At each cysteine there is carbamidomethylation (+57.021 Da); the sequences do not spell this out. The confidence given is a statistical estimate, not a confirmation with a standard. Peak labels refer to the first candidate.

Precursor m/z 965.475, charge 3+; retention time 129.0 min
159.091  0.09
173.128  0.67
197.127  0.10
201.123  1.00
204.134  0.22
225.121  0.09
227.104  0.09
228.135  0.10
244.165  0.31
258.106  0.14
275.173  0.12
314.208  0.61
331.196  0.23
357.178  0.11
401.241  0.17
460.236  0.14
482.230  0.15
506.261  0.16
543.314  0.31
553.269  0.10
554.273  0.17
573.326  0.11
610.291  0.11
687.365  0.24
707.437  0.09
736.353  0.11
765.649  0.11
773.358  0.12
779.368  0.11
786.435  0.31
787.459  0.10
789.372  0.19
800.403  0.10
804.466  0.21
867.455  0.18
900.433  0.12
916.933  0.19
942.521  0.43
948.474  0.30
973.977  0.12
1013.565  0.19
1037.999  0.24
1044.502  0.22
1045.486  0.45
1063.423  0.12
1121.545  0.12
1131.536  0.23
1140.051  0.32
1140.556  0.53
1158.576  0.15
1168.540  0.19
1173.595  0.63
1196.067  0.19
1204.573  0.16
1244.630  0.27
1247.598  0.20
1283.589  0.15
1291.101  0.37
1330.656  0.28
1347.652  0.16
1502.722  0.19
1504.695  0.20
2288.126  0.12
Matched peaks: 244.165 -> y2, 331.196 -> y3, 460.236 -> y4, 573.326 -> y5, 687.365 -> y6, 786.435 -> y7, 942.521 -> y9, 1013.565 -> y10, 1173.595 -> y11, 1244.630 -> y12, 1502.722 -> y14, 916.933 -> y17²⁺, 1037.999 -> y19²⁺, 1140.051 -> y21²⁺, 1247.598 -> y23²⁺, 1291.101 -> y24²⁺, 1347.652 -> y25²⁺, 201.123 -> b2, 314.208 -> b3, 401.241 -> b4, 1131.536 -> y21-NH3²⁺, 1504.695 -> b14-NH3, 173.128 -> a2, 228.135 -> internal NL, 357.178 -> internal NLE, 1140.556 -> y21²⁺ iso1
Matches: {"SLLSSQGFEISDKEEACAGVVNLESPK": "99%"}
Modifications: only the fixed ones
Chemical formula: C123H200N32O46S
Matched intensity: 58%
Bond coverage: 17 of 26
Protein: Uncharacterized protein (aq_2140, O67897)
Organism: Aquifex aeolicus
Precursor neutral mass: 2893.403 Da

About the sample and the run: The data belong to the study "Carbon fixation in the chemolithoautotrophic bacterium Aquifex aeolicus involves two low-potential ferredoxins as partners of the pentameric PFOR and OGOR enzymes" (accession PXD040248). Organism(s): Aquifex aeolicus. The sample: strain: VF5; material: cells; medium: SME mineral medium with thiosulfate under H2/CO2; time: late exponential phase; extract: total protein extract (5% SDS), S-Trap digestion. Protease: trypsin. Peptides were fragmented with HCD and the spectra were recorded on Q Exactive.